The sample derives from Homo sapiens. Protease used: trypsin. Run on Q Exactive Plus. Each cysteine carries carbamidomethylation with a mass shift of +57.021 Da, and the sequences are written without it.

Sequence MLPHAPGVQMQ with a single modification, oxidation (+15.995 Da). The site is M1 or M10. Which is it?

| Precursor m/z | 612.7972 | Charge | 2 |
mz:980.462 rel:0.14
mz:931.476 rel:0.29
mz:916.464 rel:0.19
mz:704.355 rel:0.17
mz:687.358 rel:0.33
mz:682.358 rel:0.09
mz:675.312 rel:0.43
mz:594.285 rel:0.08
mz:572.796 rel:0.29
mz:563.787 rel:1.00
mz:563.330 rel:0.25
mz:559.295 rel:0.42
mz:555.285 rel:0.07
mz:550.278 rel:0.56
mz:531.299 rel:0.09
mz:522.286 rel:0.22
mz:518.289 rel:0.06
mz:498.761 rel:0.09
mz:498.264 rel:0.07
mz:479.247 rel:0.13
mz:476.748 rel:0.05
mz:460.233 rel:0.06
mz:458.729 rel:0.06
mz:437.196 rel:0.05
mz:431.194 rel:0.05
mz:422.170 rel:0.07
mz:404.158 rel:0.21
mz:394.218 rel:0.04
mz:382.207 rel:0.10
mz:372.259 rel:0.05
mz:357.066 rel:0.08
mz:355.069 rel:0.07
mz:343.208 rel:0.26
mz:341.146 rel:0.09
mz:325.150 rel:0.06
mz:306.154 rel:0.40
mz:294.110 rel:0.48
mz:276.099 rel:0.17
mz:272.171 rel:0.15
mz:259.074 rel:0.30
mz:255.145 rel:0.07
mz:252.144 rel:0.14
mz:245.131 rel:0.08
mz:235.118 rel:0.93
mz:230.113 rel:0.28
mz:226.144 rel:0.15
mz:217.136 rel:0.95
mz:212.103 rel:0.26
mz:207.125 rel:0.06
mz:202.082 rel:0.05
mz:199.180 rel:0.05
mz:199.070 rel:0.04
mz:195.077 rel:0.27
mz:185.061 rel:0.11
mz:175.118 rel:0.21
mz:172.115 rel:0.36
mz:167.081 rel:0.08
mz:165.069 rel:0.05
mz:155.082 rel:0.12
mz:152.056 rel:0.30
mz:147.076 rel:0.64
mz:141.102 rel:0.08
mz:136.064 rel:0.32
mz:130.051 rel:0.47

So it is M10: MLPHAPGVQM(ox)Q. When tested against y2 at 294.110, b5 at 550.278 and y6 at 675.312, the placement at M10 holds and the placement at M1 does not.

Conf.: secure
Peak assignments:
m/z 130.051: y1-17
m/z 147.076: y1
m/z 217.136: a2
m/z 230.113: y2-64
m/z 245.131: b2
m/z 276.099: y2-18
m/z 294.110: y2
m/z 306.154: internal PHA
m/z 382.207: internal PGVQ
m/z 404.158: y3-18
m/z 422.170: y3
m/z 479.247: b4
m/z 522.286: a5
m/z 550.278: b5
m/z 559.295: internal PHAPGV
m/z 675.312: y6
m/z 704.355: b7
m/z 916.464: y9-64
m/z 931.476: b9
m/z 980.462: y9